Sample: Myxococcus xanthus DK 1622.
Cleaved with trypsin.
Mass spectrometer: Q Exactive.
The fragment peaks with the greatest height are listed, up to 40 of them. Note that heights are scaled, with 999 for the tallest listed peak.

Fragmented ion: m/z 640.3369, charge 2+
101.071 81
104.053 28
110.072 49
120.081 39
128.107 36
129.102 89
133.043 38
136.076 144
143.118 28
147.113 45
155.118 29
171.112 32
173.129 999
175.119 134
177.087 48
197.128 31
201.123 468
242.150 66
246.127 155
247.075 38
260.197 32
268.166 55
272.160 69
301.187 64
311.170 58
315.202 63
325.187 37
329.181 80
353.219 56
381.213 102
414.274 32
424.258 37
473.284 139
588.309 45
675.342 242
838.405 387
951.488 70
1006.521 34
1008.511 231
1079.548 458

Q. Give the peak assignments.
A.
mz,ion
175.119,y1
473.284,y4
588.309,y5
675.342,y6
838.405,y7
951.488,y8
1008.511,y9
1079.548,y10
201.123,b2
272.160,b3
329.181,b4
311.170,b4-H2O
424.258,b5-H2O
173.129,a2
301.187,a4
143.118,int VA-CO
171.112,int VA
242.150,int AGL
136.076,immonium Y

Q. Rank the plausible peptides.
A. TVAGLYSDNAIR
Confidence in the match: firm

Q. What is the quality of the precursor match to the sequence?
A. The m/z should be 640.3357 in theory, so the error is +1.9 ppm.

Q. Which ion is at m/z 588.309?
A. The signal at m/z 588.309 is annotated y5: the last 5 residues (DNAIR), charge 1+.

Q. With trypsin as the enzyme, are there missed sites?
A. Missed sites: 0.